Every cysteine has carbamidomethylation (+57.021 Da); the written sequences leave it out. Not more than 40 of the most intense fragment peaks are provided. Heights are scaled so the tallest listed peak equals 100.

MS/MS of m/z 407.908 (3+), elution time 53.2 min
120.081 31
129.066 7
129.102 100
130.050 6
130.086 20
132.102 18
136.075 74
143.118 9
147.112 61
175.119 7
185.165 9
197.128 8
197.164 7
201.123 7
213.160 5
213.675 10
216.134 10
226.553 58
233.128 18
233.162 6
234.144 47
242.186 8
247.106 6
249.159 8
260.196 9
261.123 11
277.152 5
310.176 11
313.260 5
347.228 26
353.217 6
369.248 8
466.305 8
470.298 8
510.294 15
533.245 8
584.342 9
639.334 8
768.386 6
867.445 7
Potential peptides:
#1 IKLVEEYLSK (99%)
Elemental formula: C57H96N12O17; Calculated mass: 1220.7016 Da; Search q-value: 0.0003; Protein: Methylase of chemotaxis methyl-accepting protein (Ferpe_1326, H9UD10); Organism: Fervidobacterium pennivorans; Residues whose order the peaks leave open: I1-K2, V4-E5
Fragment assignments: y1-H2O (129.102); y1-NH3 (130.086); Imm-Y (136.075); y1 (147.112); LV-CO internal (185.165); LS internal (201.123); LV internal (213.160); y2-H2O (216.134); y2 (234.144); b2 (242.186); YL-CO internal (249.159); YL internal (277.152); y3 (347.228); KLVE internal (470.298); y4 (510.294); y5 (639.334); y7 (867.445)

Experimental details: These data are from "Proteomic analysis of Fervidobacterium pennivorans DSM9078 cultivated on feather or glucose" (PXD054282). The origin of the sample is Fervidobacterium pennivorans DSM 9078. The sample: strain: DSM 9078; genome: CP003260. Cleaved with trypsin. The peptides were measured on Orbitrap Exploris 480.